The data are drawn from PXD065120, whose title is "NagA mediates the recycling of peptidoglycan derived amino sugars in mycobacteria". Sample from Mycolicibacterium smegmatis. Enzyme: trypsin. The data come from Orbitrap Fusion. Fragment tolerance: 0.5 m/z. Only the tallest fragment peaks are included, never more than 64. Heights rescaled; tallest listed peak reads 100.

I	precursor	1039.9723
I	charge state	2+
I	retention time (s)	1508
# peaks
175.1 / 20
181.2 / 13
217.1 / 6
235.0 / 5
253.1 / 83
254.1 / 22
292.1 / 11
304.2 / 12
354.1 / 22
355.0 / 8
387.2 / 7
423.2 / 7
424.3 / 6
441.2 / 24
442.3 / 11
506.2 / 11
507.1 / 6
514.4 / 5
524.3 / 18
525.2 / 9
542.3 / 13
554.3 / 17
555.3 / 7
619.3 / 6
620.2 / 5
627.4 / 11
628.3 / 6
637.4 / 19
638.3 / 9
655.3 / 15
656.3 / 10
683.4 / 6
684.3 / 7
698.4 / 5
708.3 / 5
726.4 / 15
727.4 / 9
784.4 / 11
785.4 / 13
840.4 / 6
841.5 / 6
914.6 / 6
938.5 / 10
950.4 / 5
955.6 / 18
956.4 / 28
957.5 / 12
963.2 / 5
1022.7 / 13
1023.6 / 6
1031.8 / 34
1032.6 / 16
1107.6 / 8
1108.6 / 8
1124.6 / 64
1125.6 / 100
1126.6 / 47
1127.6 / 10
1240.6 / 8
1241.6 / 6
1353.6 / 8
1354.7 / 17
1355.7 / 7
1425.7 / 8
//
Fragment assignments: y1 = 175.1, y2 = 304.2, y4 = 554.3, y5 = 683.4, y6 = 784.4, y9 = 1124.6, y11 = 1353.6, b2 = 253.1, b3 = 354.1, b5 = 542.3, b6 = 655.3, b7 = 726.4, b8 = 840.4, b9 = 955.6, y9-NH3 = 1107.6, b2-H2O = 235.0, b5-H2O = 524.3, b6-H2O = 637.4, b7-H2O = 708.3, b9-NH3 = 938.5, a5 = 514.4, a6 = 627.4, a7 = 698.4, b4 or y3 = 441.2, precursor-NH3^2+ = 1031.8, b3 isotope = 355.0, y4 isotope = 555.3, b6-H2O isotope = 638.3, b7 isotope = 727.4
Leading candidate: HDTSTLANDPNETELHER
Estimated probability: 0.99
Intensity explained: 51% | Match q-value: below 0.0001 | Stretches of unproven order: H1-D2, S4-T5, P10-E12, L15-H16